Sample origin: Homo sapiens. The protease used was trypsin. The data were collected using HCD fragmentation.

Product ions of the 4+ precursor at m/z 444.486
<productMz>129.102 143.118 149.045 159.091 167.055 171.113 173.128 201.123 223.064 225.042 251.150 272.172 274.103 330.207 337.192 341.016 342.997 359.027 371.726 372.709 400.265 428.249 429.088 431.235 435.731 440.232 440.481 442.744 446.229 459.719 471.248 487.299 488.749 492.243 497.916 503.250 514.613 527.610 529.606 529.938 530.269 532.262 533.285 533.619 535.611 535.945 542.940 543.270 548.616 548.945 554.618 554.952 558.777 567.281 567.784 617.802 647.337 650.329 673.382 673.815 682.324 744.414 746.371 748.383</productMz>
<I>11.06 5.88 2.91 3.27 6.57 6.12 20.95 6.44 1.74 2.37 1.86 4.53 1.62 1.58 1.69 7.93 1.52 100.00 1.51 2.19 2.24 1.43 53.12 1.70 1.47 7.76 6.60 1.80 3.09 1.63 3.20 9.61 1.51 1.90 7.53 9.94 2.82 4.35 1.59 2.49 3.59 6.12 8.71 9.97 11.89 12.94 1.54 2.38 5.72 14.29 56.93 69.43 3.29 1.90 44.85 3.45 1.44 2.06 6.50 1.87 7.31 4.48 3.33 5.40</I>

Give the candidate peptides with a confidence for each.
1) LGLKETQNM[Oxidation]AWSKPR - 99%

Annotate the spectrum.
143.118 -> a2, 159.091 -> Imm-W, 171.113 -> b2, 272.172 -> y2, 337.192 -> y5²⁺, 372.709 -> y6²⁺, 400.265 -> y3, 428.249 -> internal GLKE, 440.232 -> precursor-NH3⁴⁺, 440.481 -> precursor-NH3⁴⁺ 13C, 442.744 -> b8²⁺, 446.229 -> y7²⁺, 471.248 -> y8-CH4SO²⁺, 487.299 -> y4, 497.916 -> y12³⁺, 503.250 -> y8²⁺, 535.611 -> y13³⁺, 535.945 -> y13³⁺ 13C, 543.270 -> b10-NH3²⁺, 554.618 -> y14³⁺, 554.952 -> y14³⁺ 13C, 567.281 -> y9²⁺, 617.802 -> y10²⁺, 673.382 -> y5, 673.815 -> y11-NH3²⁺, 682.324 -> y11²⁺, 744.414 -> y6, 746.371 -> y12²⁺

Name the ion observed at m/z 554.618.
The signal at m/z 554.618 corresponds to y14³⁺, namely the last 14 residues (GLKETQNMAWSKPR), charge 3+.

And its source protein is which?
Mitochondrial import inner membrane translocase subunit Tim23 (TIMM23, O14925), residues 98 to 112.